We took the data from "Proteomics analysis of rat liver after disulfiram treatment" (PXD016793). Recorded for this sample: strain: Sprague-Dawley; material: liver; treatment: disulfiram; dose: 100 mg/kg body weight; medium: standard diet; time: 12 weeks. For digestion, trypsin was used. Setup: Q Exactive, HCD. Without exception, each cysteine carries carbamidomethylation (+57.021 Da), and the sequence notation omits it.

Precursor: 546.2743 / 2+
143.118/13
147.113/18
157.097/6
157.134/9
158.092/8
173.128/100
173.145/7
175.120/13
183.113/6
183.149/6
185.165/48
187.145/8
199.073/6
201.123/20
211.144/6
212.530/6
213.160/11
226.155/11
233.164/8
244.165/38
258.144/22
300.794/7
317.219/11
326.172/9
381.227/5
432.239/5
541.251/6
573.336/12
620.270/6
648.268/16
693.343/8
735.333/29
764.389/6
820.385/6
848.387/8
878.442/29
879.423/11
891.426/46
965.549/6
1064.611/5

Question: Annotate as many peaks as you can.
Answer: 147.113 -> y1 +K, 244.165 -> y2 +P, 381.227 -> y3 +H, 541.251 -> y4 +C, 735.333 -> y6 +GH, 891.426 -> y8 +GV, 201.123 -> b2 +TV, 258.144 -> b3 +G, 848.387 -> b8, 226.155 -> y2-18, 183.113 -> b2-18, 173.128 -> a2, 820.385 -> a8, 157.097 -> int VG

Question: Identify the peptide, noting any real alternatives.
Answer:
#1 TVGVGHCHPK	99%